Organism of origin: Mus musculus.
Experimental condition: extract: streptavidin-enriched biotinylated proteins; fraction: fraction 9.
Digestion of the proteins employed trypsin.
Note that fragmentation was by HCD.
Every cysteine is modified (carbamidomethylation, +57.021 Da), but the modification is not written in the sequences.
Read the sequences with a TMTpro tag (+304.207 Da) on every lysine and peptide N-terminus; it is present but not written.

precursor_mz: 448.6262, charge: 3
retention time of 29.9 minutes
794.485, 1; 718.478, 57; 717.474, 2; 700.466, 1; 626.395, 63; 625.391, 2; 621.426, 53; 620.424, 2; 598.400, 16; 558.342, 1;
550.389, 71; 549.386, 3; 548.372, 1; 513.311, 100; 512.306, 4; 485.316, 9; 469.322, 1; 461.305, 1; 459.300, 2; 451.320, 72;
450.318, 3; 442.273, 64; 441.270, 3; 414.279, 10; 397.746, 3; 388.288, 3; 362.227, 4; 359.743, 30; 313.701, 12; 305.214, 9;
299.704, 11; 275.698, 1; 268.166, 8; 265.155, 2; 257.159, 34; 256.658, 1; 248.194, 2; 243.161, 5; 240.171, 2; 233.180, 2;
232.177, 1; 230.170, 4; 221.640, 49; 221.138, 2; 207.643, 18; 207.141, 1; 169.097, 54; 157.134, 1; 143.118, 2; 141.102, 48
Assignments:
y1 +K 451.320
y2 +V 550.389
y2²⁺ 275.698
y3 +A 621.426
y4 +P 718.478
y4²⁺ 359.743
b1 +H 442.273
b1²⁺ 221.640
b2 +A 513.311
b2²⁺ 257.159
b3 +L 626.395
b3²⁺ 313.701
b4²⁺ +P 362.227
b5 +A 794.485
b5²⁺ 397.746
y4-H2O 700.466
a1 414.279
a2 485.316
a3 598.400
PA-CO internal 141.102
PA internal 169.097
PAV internal 268.166
intact tag 305.214
Suggested sequence: HALPAVK [secure, 99%]
Mods: only the fixed ones | Cleavages seen: 6 of 6 | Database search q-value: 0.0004 | From protein: Calcium-dependent secretion activator 1 (Cadps, Q80TJ1) | Precursor neutral mass: 1342.857 Da